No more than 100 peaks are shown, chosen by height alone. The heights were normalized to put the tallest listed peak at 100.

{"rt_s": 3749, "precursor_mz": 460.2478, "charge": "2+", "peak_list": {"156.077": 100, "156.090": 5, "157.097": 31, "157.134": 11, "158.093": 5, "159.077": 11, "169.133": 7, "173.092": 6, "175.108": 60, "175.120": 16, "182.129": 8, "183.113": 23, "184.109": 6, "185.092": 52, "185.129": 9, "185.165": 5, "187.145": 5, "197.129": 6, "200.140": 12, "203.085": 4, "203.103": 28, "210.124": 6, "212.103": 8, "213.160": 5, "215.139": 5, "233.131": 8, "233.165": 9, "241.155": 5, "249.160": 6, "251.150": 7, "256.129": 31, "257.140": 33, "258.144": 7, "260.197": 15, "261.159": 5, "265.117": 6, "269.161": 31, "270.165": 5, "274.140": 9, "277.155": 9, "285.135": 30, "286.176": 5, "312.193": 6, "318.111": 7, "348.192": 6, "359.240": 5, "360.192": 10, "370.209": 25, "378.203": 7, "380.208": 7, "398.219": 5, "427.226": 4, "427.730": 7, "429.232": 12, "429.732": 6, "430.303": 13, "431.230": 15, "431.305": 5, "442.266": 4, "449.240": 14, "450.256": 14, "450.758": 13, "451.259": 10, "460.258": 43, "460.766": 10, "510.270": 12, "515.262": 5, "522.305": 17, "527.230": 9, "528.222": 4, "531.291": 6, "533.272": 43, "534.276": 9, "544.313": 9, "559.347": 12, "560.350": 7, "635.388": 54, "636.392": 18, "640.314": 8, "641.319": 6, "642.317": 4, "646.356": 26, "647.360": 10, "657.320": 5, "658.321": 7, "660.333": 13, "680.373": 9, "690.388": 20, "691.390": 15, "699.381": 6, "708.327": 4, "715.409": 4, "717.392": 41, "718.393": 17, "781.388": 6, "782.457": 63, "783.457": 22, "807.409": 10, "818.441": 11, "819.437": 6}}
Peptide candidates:
  TTALYTLH [0.99]
Modifications: none
Monoisotopic mass: 918.4811 Da
Source protein: Valine--tRNA ligase (valS, O67411)
Residues: 953-960
Species: Aquifex aeolicus
Neutral mass: 918.481 Da
Peptide ends: one end was not made by the enzyme
Assigned peaks:
y1	156.077
y2	269.161
y3	370.209
y4	533.272
y5	646.356
y6	717.392
y7	818.441
b2	203.103
b3	274.140
y2-H2O	251.150
y4-H2O	515.262
y6-H2O	699.381
b2-H2O	185.092
b3-H2O	256.129
a2	175.108
internal TAL	286.176
internal ALY	348.192
internal LYT-H2O	360.192
internal LYT	378.203
internal TALY	449.240
y2 M+1	270.165
y4 M+1	534.276
y5 M+1	647.360
y6 M+1	718.393
y7 M+1	819.437

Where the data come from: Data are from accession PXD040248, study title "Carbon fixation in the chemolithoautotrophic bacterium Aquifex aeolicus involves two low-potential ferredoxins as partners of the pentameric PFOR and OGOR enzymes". Taxonomy: Aquifex aeolicus. The sample: strain: VF5; material: cells; medium: SME mineral medium with thiosulfate under H2/CO2; time: late exponential phase; extract: total protein extract (5% SDS), S-Trap digestion. Digestion enzyme: trypsin. The spectra come from Q Exactive, and fragmentation was by HCD.